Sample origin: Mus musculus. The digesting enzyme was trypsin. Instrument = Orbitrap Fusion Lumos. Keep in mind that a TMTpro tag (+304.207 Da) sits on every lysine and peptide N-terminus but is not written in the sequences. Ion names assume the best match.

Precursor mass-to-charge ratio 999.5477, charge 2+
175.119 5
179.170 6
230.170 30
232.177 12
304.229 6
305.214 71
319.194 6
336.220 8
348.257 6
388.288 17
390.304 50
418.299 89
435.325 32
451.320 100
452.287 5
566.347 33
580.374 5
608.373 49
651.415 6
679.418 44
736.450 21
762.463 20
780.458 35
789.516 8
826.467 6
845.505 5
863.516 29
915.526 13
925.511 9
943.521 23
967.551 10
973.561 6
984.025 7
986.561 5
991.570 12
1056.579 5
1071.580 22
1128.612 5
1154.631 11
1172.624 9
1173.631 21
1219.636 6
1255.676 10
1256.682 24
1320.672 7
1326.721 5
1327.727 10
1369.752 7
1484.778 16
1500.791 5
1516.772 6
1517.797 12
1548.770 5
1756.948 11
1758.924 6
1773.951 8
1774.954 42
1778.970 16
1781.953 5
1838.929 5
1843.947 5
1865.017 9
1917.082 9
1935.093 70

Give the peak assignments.
m/z 451.32: y1
m/z 418.30: b1
m/z 305.21: tag ion
m/z 390.30: a1
m/z 608.37: b2
m/z 780.46: b4
m/z 566.35: y2
m/z 863.52: y5-CH4SO
m/z 943.52: b5
m/z 1071.58: b6
m/z 915.53: a5
m/z 991.57: y6-CH4SO
m/z 1154.63: y7-CH4SO
m/z 967.55: parent-CH4SO^2
m/z 1172.62: b7
m/z 925.51: b5-H2O
m/z 826.47: y4
m/z 651.42: a3
m/z 580.37: a2
m/z 1326.72: y9-CH4SO

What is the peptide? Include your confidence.
IW[Trp->Kynurenin]ATYQTM[Oxidation]LDK (probable, 90%)